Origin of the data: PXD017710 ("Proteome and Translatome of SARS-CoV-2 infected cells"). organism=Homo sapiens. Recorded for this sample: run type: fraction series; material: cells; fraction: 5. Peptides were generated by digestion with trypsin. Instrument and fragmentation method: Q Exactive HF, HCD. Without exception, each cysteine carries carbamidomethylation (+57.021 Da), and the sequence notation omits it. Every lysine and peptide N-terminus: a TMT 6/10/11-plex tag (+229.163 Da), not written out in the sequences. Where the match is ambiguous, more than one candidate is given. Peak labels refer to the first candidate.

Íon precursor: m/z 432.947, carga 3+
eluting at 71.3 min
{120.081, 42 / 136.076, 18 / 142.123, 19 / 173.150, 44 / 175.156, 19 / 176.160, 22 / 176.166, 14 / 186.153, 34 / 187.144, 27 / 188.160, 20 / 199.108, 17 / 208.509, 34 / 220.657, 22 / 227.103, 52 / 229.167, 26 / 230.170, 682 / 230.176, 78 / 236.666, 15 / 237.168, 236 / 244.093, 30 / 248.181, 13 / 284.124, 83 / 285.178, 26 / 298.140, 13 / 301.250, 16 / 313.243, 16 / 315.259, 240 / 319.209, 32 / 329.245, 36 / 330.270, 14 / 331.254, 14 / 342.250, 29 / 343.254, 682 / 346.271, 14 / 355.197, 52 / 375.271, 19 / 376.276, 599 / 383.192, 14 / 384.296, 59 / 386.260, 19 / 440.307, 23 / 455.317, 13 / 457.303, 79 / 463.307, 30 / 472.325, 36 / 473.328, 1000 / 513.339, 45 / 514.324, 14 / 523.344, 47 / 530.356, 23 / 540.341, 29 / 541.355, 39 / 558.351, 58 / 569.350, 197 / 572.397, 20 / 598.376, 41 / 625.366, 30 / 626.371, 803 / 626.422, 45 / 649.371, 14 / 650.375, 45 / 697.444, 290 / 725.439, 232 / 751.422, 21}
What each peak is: y1 +K at 376.276, y2 +P at 473.328, y2 2+ at 237.168, y3 +V at 572.397, b1 +L at 343.254, b2 +P at 440.307, b3 +E at 569.350, b4 +G at 626.371, b5 +V at 725.439, y2-H2O at 455.317, a1 at 315.259, a3 at 541.355, a4 at 598.376, a5 at 697.444, internal PE-CO at 199.108, internal PE at 227.103, internal PEG at 284.124, internal PEGV at 383.192, intact tag at 230.170
Match: LPEGVVPK
P(correct): 99%
Other candidates: none found
Formula: C55[13C]8H107N11[15N]2O15 | Observed mass: 1295.819 Da | Order not fixed by the main ion series: none